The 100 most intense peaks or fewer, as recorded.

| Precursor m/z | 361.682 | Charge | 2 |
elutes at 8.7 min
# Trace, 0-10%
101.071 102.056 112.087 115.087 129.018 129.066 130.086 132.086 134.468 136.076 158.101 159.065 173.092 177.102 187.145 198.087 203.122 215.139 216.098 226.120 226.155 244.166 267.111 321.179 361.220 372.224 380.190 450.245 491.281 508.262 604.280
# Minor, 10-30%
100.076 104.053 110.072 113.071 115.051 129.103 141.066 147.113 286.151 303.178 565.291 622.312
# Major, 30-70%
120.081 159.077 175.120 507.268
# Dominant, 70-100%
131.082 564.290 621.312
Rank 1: TGGGFQR
ID confidence: confident
Other possibilities: nothing close
Monoisotopic mass: 721.3507 Da | Backbone bonds with an ion: 6 of 6 | Observed mass: 721.349 Da
Annotated peaks: 101.071 imm Q, 112.087 imm R-NH3, 115.051 internal-GG, 120.081 imm F, 131.082 a2+, 132.086 a2+ iso1, 141.066 b2-H2O+, 159.077 b2+, 175.120 y1+, 198.087 b3-H2O+, 216.098 b3+, 286.151 y2-NH3+, 303.178 y2+, 450.245 y3+, 507.268 y4+, 564.290 y5+, 565.291 y5+ iso1, 604.280 y6-NH3+, 621.312 y6+, 622.312 y6+ iso1

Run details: Species: Homo sapiens. Sample details: strain: HEK293T; material: cell lysate; genotype: transient expression of GFP-TLNRD1; treatment: GFP-TLNRD1 bait; medium: DMEM with 10% fetal bovine serum; extract: GFP-Trap pulldown. Digestion was done with trypsin. The instrument in this experiment was Orbitrap Fusion Lumos; ions were fragmented by HCD.